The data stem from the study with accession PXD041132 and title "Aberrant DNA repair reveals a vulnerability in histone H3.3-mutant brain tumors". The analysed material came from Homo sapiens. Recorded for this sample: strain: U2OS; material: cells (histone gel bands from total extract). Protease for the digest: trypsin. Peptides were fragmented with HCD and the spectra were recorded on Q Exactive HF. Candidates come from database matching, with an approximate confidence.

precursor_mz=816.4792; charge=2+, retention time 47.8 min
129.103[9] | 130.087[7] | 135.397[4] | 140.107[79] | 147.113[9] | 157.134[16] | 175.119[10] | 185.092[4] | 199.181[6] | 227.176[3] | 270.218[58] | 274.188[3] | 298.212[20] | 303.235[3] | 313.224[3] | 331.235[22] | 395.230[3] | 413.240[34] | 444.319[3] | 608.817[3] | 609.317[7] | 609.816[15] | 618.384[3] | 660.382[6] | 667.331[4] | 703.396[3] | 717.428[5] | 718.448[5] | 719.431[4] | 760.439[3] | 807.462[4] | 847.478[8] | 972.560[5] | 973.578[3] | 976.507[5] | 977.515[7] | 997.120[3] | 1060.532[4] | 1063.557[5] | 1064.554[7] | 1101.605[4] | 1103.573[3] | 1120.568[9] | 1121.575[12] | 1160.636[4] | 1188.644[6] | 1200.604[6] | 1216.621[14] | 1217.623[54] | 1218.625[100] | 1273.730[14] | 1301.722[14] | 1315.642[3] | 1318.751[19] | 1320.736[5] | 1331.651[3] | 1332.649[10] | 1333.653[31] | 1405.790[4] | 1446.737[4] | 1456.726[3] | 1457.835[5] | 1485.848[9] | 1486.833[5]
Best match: LLYNRPGTVSSLK(prop)K, probability 40%; or another sequence or form, probability 60%
Neutral mass: 1630.944 Da
Fragment annotation: 129.103 [y1-H2O]; 130.087 [y1-NH3]; 147.113 [y1]; 199.181 [a2]; 227.176 [b2]; 313.224 [y2-H2O]; 331.235 [y2]; 444.319 [y3]; 618.384 [y5]; 660.382 [b5]; 703.396 [y12++]; 1101.605 [b10]; 1188.644 [b11]; 1273.730 [a12]; 1301.722 [b12]; 1405.790 [y12]; 1485.848 [b13]